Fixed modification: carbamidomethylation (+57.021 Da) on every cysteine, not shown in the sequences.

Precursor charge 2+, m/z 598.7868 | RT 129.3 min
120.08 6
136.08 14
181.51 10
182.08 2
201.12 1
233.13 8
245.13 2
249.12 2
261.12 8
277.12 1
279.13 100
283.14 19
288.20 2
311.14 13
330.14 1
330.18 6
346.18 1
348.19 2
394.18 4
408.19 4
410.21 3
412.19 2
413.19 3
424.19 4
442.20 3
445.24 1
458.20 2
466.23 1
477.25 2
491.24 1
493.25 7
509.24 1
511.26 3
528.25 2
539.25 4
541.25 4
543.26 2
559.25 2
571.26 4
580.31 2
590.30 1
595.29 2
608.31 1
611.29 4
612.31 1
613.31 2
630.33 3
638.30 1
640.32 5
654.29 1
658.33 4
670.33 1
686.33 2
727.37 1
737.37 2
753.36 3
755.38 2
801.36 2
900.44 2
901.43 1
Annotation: 182.08 -> y1, 279.13 -> y2, 442.20 -> y3, 539.25 -> y4, 686.33 -> y5, 311.14 -> b2, 410.21 -> b3, 511.26 -> b4, 658.33 -> b5, 755.38 -> b6, 261.12 -> y2-H2O, 424.19 -> y3-H2O, 493.25 -> b4-H2O, 640.32 -> b5-H2O, 737.37 -> b6-H2O, 900.44 -> b7-H2O, 283.14 -> a2, 630.33 -> a5, 201.12 -> VT internal, 245.13 -> FP internal, 249.12 -> TF internal, 330.18 -> FVT-H2O internal, 346.18 -> TFP internal, 348.19 -> FVT internal, 408.19 -> FPY internal, 445.24 -> VTFP internal, 509.24 -> TFPY internal, 120.08 -> immonium F, 136.08 -> immonium Y
Top candidate: YFVTFPYPY (99%)
Modifications: none
Theoretical neutral mass: 1195.5590 Da
Error: +0.0 ppm
Matched intensity: 76%
From protein: Leucine--tRNA ligase, cytoplasmic (LARS1, Q9P2J5)
Precursor neutral mass: 1195.559 Da

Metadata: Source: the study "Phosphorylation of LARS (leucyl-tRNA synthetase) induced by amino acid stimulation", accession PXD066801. Species sampled: Homo sapiens. Sample conditions: strain: HEK293T; material: cells; genotype: overexpression of FLAG-tagged LARS; extract: anti-FLAG affinity purification, in-gel digest of LARS band. Cleavage enzyme: trypsin. Instrument = Orbitrap Eclipse.